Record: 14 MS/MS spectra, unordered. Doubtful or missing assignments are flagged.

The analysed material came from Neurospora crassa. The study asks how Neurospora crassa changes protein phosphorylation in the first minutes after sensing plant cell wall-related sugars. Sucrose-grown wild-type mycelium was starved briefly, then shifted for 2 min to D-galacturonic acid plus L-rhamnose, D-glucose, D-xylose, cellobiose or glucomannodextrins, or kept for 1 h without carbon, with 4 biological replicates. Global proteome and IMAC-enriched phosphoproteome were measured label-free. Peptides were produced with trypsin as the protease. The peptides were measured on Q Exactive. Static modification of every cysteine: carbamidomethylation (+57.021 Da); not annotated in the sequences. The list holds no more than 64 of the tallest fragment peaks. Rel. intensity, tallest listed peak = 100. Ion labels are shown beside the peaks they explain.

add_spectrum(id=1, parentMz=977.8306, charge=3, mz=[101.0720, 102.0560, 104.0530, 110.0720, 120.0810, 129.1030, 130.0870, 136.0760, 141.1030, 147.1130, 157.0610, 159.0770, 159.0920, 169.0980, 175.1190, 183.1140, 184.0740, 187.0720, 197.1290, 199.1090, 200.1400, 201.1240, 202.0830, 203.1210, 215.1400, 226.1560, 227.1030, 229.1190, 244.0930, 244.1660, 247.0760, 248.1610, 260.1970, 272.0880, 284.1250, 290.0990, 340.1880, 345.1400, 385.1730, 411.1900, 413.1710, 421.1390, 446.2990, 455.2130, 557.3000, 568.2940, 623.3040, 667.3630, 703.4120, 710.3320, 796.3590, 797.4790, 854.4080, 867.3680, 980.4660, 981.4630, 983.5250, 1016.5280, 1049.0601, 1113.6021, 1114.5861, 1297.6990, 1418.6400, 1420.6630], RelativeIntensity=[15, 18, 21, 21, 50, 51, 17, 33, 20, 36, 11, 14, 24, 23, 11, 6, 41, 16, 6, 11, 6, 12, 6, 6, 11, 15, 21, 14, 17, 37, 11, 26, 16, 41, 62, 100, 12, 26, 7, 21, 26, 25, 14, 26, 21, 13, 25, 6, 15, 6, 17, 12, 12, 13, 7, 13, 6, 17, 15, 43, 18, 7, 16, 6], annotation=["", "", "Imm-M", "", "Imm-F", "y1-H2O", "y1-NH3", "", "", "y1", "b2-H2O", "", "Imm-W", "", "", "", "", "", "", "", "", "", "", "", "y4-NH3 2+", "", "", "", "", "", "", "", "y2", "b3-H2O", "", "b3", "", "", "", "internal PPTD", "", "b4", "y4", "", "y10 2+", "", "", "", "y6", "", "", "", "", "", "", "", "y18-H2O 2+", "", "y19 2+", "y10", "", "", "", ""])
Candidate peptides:
1) SSDMVNSIINRPALGN[+0.9840]FPPTDWASVLK at M+1 45%
2) SSDMVNSIIN[+0.9840]RPALGNFPPTDWASVLK at M+1 40%

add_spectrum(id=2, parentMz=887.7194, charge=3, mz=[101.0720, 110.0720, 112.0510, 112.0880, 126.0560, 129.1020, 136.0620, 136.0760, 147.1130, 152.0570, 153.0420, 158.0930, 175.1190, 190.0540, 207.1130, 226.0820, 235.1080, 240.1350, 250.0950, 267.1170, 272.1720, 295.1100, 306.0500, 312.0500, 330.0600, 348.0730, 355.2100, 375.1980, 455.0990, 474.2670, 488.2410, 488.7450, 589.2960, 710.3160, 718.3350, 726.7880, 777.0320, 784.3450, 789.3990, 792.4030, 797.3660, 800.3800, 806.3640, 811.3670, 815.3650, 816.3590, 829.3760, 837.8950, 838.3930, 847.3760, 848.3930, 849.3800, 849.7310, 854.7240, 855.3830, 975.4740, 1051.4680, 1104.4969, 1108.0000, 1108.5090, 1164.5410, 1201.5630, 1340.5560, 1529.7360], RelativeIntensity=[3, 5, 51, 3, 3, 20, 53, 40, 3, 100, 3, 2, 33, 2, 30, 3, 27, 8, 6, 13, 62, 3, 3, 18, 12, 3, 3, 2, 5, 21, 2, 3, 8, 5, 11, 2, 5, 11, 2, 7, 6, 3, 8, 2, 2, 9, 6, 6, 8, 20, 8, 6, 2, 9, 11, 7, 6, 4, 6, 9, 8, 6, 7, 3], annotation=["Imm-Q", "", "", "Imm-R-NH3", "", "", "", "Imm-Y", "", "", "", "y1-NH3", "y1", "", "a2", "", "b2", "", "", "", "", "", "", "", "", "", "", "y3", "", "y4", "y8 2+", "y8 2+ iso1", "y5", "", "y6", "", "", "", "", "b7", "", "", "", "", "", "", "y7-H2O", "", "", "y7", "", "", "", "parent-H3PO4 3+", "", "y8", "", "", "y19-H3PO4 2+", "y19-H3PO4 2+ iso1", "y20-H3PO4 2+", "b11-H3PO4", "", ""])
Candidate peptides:
1) YALNSSRPS[+79.9663]QDEQEKEEDVAER at M+1 80%
2) YALNS[+79.9663]SRPSQDEQEKEEDVAER at M+1 10%
3) YALNSS[+79.9663]RPSQDEQEKEEDVAER at M+1 5%
Localization is not certain.

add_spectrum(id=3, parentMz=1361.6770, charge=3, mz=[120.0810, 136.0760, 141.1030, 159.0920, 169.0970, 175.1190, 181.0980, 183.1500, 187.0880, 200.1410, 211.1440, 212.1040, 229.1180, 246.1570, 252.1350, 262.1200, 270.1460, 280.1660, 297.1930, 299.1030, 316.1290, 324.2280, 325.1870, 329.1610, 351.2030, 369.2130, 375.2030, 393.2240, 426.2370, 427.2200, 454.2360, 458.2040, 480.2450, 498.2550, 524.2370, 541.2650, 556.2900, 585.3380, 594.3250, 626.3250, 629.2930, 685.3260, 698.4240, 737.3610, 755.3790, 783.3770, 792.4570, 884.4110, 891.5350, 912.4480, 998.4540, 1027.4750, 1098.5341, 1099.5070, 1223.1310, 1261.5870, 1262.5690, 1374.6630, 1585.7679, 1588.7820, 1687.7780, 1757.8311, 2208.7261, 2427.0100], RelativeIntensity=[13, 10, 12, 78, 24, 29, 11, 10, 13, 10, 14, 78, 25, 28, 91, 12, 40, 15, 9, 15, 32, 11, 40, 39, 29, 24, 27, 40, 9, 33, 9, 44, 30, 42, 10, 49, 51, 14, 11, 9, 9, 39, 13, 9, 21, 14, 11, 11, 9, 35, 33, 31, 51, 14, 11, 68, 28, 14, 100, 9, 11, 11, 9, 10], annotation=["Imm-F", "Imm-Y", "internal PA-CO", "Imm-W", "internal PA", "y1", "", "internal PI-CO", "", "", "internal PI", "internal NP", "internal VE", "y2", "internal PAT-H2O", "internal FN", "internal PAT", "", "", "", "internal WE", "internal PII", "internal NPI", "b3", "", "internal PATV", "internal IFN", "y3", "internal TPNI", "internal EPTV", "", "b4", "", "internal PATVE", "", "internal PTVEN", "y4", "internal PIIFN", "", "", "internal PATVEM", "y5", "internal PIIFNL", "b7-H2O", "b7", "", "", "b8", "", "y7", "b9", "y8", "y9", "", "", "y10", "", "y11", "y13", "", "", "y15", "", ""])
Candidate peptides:
1) AAWEPTVENPIIFNLPATVEMATPNIYADQVEYFAR at M+2 80%
2) AAWEPTVENPIIFN[+0.9840]LPATVEMATPNIYADQVEYFAR at M+1 10%
Deamidation and a 13C precursor both add about 1 Da.

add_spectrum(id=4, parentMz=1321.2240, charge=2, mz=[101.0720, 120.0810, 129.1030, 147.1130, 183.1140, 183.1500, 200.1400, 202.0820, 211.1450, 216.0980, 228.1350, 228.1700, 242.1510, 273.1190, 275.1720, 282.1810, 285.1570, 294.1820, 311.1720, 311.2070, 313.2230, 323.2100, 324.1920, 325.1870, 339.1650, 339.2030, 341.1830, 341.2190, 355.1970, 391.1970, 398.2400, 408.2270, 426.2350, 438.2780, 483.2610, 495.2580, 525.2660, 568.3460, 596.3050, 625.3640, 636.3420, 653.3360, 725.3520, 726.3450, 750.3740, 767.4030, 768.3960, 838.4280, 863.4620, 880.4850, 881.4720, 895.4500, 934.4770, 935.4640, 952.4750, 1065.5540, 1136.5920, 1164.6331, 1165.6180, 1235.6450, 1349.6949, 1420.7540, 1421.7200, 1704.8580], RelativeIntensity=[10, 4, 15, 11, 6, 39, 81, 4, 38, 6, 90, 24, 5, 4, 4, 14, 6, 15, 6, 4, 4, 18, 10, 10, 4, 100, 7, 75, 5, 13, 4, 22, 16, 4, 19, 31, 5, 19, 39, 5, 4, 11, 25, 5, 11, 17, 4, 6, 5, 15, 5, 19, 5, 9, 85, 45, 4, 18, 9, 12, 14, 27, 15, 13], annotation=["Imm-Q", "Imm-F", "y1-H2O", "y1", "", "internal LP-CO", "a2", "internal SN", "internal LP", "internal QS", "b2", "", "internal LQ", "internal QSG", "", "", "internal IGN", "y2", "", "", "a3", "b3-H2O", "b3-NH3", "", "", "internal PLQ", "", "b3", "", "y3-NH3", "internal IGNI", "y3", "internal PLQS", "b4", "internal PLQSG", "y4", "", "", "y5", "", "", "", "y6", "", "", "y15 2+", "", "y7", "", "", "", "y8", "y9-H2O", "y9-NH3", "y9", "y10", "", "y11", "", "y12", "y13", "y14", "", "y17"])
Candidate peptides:
1) NLLPLQSGIGNIANAVIGGLETSNFK at M+1 90%

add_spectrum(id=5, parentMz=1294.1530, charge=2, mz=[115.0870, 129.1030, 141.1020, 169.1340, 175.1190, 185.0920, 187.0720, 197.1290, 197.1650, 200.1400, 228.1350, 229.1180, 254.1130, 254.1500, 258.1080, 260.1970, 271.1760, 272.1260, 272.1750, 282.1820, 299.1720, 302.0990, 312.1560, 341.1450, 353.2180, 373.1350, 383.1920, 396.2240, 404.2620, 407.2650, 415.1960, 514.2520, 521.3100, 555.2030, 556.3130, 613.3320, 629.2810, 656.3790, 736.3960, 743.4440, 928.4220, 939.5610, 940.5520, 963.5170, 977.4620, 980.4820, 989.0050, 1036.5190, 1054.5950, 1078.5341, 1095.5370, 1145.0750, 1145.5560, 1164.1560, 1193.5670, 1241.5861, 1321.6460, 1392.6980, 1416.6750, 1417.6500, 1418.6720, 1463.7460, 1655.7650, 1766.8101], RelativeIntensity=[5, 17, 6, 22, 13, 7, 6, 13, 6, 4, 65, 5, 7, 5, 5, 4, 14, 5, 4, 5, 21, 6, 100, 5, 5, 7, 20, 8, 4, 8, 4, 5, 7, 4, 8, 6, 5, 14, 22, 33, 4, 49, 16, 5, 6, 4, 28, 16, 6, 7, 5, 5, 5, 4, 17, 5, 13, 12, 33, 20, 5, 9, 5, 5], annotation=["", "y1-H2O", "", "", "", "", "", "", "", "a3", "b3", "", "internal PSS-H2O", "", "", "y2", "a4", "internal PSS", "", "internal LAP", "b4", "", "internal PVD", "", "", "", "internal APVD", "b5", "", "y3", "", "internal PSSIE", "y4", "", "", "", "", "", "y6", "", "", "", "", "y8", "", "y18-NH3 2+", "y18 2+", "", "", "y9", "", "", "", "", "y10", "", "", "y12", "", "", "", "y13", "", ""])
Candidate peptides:
1) GGLAPVDPSSIEAAKDDQVSQNFIK at M+1 99%

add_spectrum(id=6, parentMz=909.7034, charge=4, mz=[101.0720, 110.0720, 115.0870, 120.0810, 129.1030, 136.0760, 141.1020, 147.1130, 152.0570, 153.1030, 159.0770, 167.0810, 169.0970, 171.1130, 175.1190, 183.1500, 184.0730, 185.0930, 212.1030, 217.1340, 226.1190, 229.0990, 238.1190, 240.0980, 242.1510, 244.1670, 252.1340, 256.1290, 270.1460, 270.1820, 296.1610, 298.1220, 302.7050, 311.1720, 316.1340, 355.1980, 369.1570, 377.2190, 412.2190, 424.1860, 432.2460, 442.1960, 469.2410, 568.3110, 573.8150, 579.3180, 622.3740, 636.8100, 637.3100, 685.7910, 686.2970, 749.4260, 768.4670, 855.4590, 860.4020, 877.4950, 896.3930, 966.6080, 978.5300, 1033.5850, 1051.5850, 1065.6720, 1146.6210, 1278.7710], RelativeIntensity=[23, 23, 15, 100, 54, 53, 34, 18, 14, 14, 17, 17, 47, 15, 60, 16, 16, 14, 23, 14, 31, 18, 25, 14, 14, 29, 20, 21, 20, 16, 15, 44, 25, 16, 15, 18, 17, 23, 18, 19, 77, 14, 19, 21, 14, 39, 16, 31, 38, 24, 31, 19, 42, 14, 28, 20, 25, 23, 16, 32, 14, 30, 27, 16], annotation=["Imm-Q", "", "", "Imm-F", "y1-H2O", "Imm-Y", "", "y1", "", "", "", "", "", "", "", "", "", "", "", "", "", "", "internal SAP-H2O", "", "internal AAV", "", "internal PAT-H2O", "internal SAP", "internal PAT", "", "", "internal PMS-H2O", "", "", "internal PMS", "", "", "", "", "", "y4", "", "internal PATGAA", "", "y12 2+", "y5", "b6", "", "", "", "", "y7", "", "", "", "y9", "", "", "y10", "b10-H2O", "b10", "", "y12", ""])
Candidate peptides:
1) SRPAPITISQPPT[+79.9663]PQSSLYPMSAPATGAAVFPSTK at M+2 35%
2) SRPAPITIS[+79.9663]QPPTPQSSLYPMSAPATGAAVFPSTK at M+2 15%
3) SRPAPITISQPPTPQSSLY[+79.9663]PMSAPATGAAVFPSTK at M+2 10%
4) SRPAPIT[+79.9663]ISQPPTPQSSLYPMSAPATGAAVFPSTK at M+2 5%
Localization is not certain.

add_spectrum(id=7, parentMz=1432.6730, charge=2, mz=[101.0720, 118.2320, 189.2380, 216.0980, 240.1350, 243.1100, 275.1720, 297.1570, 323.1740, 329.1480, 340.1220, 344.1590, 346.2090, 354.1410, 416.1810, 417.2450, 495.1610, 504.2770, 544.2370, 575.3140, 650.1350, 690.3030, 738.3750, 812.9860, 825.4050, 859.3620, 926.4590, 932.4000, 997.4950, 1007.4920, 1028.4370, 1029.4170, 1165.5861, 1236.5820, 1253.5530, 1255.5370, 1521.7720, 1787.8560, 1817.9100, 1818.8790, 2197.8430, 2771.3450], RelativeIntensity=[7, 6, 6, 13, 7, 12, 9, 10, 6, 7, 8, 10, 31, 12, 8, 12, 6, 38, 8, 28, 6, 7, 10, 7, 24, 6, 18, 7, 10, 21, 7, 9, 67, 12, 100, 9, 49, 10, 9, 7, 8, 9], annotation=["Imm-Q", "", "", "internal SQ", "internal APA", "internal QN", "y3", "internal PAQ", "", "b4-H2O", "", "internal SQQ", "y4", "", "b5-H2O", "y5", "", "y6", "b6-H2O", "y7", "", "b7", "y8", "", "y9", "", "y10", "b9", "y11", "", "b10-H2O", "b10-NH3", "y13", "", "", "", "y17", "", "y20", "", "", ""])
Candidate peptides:
1) TSSASQQNQNPAQPTSAPAATSYASAAGAK at M+1 80%
2) TSSASQQNQNPAQ[+0.9840]PTSAPAATSYASAAGAK 5%
Deamidation and a 13C precursor both add about 1 Da.

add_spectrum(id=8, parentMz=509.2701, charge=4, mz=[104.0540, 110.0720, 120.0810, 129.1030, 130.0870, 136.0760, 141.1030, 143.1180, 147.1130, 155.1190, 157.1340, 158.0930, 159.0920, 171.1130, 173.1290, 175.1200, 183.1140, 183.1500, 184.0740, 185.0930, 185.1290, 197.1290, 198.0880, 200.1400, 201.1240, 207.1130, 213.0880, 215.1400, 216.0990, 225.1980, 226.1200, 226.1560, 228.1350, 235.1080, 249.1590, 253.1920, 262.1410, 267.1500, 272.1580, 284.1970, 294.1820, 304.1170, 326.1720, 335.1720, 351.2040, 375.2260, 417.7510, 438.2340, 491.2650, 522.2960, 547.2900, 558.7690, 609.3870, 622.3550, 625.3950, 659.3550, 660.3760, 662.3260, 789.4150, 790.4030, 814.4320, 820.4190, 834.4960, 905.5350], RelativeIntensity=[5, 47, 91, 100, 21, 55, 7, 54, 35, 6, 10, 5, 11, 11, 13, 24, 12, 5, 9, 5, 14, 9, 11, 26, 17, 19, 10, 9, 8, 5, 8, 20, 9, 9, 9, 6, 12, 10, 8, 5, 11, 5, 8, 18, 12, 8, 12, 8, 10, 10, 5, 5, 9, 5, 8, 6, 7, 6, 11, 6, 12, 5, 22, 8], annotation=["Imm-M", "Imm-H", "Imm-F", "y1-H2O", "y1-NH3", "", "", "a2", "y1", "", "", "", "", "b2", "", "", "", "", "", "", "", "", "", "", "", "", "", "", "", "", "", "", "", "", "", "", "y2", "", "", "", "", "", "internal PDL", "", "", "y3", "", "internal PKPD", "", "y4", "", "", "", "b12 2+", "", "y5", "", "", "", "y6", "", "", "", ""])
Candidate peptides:
1) GLPKPDLANHSLMHFLDK at M+1 80%
2) GLPKPDLAN[+0.9840]HSLMHFLDK 10%
Deamidation and a 13C precursor both add about 1 Da.

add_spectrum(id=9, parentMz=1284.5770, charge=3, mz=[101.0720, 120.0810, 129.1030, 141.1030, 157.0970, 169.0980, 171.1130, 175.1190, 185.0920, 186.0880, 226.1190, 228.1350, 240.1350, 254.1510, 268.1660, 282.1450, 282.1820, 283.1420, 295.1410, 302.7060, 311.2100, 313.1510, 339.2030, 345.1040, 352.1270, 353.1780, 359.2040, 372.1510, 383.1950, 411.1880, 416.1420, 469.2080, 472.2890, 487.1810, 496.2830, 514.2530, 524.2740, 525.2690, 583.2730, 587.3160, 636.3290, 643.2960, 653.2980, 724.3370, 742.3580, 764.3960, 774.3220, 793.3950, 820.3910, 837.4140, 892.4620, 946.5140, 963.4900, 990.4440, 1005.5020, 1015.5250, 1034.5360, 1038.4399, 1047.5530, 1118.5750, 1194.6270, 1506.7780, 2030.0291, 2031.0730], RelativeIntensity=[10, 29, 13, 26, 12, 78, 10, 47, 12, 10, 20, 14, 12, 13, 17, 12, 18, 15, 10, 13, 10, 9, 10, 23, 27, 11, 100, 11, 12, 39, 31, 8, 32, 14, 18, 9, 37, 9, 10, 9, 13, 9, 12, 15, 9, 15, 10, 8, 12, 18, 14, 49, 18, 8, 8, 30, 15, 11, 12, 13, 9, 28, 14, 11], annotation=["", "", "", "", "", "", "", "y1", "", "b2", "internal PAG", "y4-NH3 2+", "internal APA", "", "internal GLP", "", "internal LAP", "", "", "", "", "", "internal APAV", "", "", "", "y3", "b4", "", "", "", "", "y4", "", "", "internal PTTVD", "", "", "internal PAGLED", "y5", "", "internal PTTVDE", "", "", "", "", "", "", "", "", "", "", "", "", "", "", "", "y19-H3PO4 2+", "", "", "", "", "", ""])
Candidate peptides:
1) NAEGLPTTVDEVLAPAVPAGLEDGES[+79.9663]DDEYEDIPSR at M+1 45%

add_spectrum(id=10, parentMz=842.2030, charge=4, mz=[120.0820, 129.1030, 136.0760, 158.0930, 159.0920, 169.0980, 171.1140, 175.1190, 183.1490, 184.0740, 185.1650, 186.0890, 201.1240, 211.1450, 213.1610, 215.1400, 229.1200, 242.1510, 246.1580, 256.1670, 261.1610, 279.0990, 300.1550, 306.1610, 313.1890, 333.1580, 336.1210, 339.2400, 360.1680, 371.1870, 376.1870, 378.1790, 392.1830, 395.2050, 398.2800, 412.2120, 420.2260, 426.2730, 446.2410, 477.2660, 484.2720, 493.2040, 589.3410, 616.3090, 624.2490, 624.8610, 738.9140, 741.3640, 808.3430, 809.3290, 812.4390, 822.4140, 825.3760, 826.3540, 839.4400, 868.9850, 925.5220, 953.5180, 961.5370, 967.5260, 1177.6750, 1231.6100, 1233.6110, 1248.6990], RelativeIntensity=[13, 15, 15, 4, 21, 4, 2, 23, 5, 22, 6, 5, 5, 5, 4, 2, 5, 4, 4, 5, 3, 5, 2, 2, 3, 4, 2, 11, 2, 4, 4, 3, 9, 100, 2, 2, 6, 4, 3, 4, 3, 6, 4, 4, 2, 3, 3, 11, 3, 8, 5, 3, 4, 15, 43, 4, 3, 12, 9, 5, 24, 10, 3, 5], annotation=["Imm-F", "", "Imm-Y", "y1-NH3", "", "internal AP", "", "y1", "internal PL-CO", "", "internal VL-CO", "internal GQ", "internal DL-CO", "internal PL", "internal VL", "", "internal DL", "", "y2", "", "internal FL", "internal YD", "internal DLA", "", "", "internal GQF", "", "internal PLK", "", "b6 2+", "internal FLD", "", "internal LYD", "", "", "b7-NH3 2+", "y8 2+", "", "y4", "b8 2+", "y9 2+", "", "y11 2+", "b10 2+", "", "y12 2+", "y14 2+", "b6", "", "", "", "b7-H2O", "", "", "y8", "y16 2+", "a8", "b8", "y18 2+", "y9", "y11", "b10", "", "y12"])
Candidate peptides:
1) LRNDNQVLYDLVGQFLDLAPLKPPQAAEAR at M+1 90%

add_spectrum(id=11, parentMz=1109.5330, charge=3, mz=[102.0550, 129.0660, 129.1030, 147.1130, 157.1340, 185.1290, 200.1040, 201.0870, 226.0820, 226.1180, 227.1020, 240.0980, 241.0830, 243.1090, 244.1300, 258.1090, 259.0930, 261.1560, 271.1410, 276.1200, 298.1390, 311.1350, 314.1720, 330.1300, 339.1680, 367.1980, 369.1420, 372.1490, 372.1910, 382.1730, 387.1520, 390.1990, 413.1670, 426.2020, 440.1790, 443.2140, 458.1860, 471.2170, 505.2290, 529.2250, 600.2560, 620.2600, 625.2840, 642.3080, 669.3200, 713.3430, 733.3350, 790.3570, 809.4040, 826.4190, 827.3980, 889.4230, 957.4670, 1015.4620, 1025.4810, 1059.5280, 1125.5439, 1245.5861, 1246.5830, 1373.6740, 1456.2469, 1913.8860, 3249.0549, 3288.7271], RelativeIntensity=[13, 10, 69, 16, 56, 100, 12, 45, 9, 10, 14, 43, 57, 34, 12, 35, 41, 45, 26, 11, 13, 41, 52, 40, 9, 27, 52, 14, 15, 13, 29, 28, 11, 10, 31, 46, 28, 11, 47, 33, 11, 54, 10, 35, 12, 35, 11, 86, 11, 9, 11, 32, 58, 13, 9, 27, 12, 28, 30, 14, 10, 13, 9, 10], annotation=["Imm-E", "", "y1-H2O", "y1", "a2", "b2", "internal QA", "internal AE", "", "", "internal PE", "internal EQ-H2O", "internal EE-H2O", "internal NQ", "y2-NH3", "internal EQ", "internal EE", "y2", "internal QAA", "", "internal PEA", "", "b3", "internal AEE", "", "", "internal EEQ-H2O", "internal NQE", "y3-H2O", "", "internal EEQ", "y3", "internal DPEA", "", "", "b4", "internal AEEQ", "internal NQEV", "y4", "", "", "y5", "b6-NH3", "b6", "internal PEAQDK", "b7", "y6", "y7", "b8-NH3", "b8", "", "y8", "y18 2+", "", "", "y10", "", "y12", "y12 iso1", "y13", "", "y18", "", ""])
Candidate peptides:
1) LAEEQAALNQEVDPEAQDKGEGLVGIDDENK at M+2 90%

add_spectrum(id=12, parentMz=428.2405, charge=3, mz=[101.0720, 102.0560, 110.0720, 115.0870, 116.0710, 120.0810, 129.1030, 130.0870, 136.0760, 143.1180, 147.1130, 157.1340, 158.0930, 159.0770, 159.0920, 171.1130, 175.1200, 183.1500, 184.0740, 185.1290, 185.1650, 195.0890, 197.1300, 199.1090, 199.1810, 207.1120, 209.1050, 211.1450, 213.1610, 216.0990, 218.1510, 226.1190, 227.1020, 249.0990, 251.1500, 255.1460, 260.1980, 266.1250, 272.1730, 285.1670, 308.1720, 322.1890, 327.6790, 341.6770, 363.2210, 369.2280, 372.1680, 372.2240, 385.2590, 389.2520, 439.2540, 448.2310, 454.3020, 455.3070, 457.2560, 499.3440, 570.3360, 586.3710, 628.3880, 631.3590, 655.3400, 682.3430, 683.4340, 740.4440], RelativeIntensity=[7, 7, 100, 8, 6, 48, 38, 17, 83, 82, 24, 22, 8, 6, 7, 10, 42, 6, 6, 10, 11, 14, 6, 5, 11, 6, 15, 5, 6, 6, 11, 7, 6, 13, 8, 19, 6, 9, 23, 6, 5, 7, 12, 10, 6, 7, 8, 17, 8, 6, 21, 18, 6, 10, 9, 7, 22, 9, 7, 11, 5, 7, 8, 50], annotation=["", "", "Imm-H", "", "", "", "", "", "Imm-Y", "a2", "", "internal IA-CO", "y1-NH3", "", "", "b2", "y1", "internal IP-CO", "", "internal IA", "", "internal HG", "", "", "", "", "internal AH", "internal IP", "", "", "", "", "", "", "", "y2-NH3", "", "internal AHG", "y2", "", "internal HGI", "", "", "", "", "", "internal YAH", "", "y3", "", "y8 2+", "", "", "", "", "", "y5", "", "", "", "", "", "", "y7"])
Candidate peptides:
1) GLYAHGIANIPR at M+1 99%

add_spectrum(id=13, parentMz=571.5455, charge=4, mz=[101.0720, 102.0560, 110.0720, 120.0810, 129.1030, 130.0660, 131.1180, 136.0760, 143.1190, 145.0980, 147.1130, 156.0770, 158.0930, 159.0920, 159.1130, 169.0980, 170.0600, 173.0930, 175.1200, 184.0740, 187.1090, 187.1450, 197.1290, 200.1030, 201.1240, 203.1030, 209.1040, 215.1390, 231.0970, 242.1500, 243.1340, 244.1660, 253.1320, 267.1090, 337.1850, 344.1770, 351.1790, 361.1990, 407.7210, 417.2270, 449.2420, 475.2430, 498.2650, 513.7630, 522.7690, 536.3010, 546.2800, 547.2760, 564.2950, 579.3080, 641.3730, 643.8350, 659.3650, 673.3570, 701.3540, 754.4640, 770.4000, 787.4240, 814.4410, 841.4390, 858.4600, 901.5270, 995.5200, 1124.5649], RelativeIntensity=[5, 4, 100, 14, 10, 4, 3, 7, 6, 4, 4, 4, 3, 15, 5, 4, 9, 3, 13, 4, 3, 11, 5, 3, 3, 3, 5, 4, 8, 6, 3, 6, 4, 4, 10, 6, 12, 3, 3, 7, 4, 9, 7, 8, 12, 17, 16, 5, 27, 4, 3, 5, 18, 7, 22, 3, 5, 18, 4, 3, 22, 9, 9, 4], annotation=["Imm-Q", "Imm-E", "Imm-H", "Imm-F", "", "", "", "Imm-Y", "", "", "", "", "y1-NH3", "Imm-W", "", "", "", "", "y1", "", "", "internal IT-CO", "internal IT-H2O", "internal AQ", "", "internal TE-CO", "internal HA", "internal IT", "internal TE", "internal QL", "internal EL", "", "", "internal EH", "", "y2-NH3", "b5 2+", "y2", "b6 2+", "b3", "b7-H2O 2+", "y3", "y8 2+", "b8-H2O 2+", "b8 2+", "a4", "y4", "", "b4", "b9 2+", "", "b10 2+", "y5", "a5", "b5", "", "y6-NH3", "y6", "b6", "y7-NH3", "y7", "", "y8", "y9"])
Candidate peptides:
1) RPYFHITELEHAQLANWR at M+2 99%

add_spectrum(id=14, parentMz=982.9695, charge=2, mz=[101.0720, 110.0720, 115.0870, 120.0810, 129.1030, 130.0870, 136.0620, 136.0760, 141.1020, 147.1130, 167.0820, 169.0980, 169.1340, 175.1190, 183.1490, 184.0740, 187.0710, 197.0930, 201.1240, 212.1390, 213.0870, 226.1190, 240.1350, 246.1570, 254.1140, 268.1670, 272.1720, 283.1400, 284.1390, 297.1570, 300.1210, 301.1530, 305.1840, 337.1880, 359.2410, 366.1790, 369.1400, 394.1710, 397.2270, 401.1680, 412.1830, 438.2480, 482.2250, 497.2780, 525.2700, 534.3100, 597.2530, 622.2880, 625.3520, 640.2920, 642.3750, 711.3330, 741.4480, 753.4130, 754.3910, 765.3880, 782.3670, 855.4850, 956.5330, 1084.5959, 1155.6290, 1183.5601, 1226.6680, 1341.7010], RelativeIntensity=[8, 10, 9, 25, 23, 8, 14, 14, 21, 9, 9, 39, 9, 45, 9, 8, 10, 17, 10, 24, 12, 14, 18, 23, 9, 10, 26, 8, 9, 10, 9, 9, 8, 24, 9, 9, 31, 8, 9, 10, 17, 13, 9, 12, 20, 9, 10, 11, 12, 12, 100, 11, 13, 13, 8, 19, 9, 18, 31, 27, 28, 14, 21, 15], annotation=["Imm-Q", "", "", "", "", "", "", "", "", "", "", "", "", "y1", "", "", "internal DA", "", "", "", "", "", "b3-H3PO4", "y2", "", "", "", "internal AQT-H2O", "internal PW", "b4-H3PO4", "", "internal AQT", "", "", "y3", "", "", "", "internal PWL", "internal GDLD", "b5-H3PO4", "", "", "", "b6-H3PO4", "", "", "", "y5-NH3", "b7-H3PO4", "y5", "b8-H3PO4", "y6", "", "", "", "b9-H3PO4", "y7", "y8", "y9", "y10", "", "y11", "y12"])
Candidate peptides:
1) AS[+79.9663]VGDLDAAQTNVPWLAR at M+1 99%